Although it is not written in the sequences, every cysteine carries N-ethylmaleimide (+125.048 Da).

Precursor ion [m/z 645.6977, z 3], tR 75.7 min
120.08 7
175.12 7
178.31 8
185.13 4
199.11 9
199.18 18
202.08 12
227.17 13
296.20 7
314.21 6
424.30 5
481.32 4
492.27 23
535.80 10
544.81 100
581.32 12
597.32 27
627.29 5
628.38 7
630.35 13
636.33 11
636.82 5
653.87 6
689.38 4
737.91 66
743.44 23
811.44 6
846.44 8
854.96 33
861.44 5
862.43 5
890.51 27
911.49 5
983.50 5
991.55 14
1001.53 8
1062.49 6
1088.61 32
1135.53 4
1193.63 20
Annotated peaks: 175.12 y1, 846.44 y8, 983.50 y9, 1193.63 y11, 597.32 y11^2, 653.87 y12^2, 689.38 y13^2, 737.91 y14^2, 811.44 y15^2, 854.96 y16^2, 911.49 y17^2, 227.17 b2, 314.21 b3, 296.20 b3-H2O, 199.18 a2, 185.13 internal AI, 120.08 imm F
Possible identities:
#1 LLSFPAIPLHGQLSQSAR	0.99
Elemental formula: C88H143N25O24
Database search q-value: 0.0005
Order not shown by the fragments: P8-L9, G11-A17

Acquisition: Species listed for the study: Yarrowia lipolytica and Rhodotorula toruloides. Sample details: strain: IFO0880; material: cells; method: label-free data-dependent acquisition, Orbitrap Fusion Lumos. The protease used was trypsin. Fragmentation = HCD.